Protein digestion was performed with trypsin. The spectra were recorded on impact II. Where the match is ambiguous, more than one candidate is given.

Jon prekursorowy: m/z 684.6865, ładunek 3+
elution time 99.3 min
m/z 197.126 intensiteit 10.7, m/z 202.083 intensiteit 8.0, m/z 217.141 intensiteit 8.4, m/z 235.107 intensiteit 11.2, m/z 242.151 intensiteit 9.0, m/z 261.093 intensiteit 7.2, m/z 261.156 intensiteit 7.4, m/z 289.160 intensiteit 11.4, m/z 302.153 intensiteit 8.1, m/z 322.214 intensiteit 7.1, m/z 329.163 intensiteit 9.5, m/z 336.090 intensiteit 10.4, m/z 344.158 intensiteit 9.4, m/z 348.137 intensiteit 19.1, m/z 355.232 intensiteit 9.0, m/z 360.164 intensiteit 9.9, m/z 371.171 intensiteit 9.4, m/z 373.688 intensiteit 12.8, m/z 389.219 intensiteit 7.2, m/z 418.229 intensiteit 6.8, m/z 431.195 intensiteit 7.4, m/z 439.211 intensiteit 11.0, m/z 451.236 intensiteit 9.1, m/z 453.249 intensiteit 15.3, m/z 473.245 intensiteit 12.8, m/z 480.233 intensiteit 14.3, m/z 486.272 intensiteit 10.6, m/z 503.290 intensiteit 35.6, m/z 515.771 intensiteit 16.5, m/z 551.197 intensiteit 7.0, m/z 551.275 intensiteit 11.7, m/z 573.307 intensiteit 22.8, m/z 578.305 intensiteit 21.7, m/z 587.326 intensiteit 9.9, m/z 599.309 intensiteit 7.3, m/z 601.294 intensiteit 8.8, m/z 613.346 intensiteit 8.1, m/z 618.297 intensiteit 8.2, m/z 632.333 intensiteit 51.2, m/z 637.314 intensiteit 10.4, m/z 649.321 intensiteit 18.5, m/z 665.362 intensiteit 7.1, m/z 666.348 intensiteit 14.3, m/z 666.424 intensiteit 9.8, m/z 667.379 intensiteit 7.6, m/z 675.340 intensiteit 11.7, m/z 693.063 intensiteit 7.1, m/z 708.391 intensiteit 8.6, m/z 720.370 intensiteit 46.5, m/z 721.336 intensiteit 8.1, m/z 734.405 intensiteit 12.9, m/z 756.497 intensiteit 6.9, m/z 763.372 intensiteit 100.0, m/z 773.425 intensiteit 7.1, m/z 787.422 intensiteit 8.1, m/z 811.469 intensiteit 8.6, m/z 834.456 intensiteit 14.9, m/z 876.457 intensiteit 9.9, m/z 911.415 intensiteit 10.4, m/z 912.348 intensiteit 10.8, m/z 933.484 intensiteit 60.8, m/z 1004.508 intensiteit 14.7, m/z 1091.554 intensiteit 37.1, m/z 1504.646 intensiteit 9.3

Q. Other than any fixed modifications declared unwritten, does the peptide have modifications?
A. None to report.

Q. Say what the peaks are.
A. 763.37 is y6 | 933.48 is y8 | 632.33 is y5 | 720.37 is b7 | 1091.55 is y10 | 503.29 is y4 | 578.31 is b5 | 348.14 is b3-H2O | 1004.51 is y9 | 289.16 is y2 | 235.11 is b2 | 486.27 is y4-NH3 | 876.46 is y7 | 344.16 is QSAG internal | 242.15 is IQ internal | 355.23 is LVAA internal | 601.29 is y11-H2O++ | 787.42 is y15++ | 302.15 is GLM internal | 431.20 is GLME internal

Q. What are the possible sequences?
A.
1) FSMLVAAIQSAGLMETLNR, 0.99

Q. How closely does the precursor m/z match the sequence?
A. theoretical_mz=684.6921; error=-8.1 ppm.